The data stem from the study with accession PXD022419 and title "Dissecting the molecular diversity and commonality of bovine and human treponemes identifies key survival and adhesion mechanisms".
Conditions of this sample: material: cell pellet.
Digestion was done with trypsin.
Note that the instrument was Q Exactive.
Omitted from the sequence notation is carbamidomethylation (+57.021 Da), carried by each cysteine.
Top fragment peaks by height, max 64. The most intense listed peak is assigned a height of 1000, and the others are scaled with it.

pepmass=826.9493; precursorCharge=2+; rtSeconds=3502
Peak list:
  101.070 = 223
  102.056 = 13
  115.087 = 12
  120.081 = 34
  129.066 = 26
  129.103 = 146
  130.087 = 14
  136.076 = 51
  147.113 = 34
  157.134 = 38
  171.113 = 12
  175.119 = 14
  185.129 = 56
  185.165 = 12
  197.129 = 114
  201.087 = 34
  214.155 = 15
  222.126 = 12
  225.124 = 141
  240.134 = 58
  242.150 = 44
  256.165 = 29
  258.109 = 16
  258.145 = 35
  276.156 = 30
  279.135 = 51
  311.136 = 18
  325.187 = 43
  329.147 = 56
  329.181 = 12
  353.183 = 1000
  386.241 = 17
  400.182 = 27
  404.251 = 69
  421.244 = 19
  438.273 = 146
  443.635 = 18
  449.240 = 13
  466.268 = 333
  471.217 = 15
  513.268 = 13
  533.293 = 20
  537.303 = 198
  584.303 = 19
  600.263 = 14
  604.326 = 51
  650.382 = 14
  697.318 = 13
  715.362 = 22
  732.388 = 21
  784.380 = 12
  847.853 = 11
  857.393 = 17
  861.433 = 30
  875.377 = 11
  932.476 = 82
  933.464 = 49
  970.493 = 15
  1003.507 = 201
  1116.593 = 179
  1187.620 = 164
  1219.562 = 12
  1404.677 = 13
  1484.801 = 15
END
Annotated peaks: 147.11 y1 +K | 276.16 y2 +E | 404.25 y3 +K | 533.29 y4 +E | 604.33 y5 +A | 732.39 y6 +Q | 861.43 y7 +E | 932.48 y8 +A | 1003.51 y9 +A | 1116.59 y10 +L | 1187.62 y11 +A | 225.12 b2 +(-17.03)-QL | 353.18 b3 +Q | 466.27 b4 +I | 537.30 b5 +A | 650.38 b6 +L | 129.10 y1-H2O | 130.09 y1-NH3 | 258.15 y2-H2O | 386.24 y3-H2O | 715.36 y6-NH3 | 449.24 b4-NH3 | 197.13 a2 | 325.19 a3 | 438.27 a4 | 157.13 int. IA-CO | 185.13 int. IA | 201.09 int. AE | 214.16 int. LQ-CO | 242.15 int. LQ | 256.17 int. ALA | 258.11 int. EQ | 311.14 int. AEQ-H2O | 329.15 int. AEQ | 329.18 int. AEK | 400.18 int. AAEQ | 101.07 immonium Q | 102.06 immonium E
Top candidate: (-17.03)-QLQIALAAEQAEKEK
Certainty: 0.99
Competing matches: none close
Mods: cyclisation to pyroglutamate on the N-terminus; Monoisotopic mass: 1651.8781 Da; Explained intensity: 87%; Protein: Lipoprotein (HMPREF9195_00358, A0AA87NT64); Precursor neutral mass: 1651.884 Da